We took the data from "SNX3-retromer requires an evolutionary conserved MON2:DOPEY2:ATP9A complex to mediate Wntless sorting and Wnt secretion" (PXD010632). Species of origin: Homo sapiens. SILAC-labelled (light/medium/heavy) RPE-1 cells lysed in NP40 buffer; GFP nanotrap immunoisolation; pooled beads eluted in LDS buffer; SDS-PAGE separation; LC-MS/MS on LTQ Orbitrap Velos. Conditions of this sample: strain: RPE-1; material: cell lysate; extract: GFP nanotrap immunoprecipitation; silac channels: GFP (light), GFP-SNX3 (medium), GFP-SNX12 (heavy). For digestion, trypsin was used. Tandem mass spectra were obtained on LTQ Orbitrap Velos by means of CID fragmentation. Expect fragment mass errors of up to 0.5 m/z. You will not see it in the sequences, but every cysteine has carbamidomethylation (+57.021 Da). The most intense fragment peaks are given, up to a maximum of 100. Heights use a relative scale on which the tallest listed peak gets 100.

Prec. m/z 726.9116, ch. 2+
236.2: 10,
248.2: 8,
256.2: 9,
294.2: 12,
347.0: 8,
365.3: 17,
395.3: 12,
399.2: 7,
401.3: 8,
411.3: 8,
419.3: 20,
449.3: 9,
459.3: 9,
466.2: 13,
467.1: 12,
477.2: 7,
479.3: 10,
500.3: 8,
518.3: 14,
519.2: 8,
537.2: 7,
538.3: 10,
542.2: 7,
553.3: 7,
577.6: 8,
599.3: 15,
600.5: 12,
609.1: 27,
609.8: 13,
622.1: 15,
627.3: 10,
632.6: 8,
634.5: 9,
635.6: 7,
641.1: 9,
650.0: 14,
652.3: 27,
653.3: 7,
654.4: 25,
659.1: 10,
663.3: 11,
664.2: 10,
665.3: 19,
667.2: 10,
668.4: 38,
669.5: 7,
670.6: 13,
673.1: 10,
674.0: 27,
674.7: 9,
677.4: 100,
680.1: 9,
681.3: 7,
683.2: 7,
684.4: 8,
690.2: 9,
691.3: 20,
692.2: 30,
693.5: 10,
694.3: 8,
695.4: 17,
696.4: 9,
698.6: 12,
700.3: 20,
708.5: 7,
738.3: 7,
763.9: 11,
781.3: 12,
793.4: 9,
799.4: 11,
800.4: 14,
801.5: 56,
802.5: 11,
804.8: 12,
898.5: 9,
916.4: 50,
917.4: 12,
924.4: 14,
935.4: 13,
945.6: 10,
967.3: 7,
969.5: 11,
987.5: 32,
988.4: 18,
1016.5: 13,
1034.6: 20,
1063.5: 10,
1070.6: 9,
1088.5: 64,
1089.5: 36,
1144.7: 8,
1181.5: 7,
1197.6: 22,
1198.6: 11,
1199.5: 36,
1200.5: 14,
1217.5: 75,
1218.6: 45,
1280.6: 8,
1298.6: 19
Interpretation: VK(+8.01)ETADFK(+8.01)VYTK(+8.01)
Probability: 99%
PTMs: a heavy SILAC label on K2, a heavy SILAC label on K8 and a heavy SILAC label on K12; Formula: C48[13C]18H105N9[15N]6O20; Share of listed intensity explained: 53%; Bond coverage: 11 of 11; Protein's organism: Homo sapiens; Residues whose order the peaks leave open: none
Peak annotations: 677.4: y11^2 | 1217.5: y10 | 1088.5: y9 | 801.5: y6 | 916.4: y7 | 1218.6: y10 iso1 | 668.4: y11-H2O^2 | 1089.5: y9 iso1 | 987.5: y8 | 652.3: b6 | 654.4: y5 | 1197.6: b10 | 419.3: y3 | 1034.6: b9 | 1298.6: b11 | 988.4: y8 iso1 | 365.3: b3 | 518.3: y4 | 1016.5: b9-H2O | 466.2: b4 | 935.4: b8 | 781.3: b7-H2O | 802.5: y6 iso1 | 1198.6: b10 iso1 | 799.4: b7 | 969.5: y8-H2O | 236.2: b2 | 256.2: y2 | 449.3: b4-NH3 | 898.5: y7-H2O | 1280.6: b11-H2O | 500.3: y4-H2O | 347.0: b3-H2O | 537.2: b5 | 653.3: b6 iso1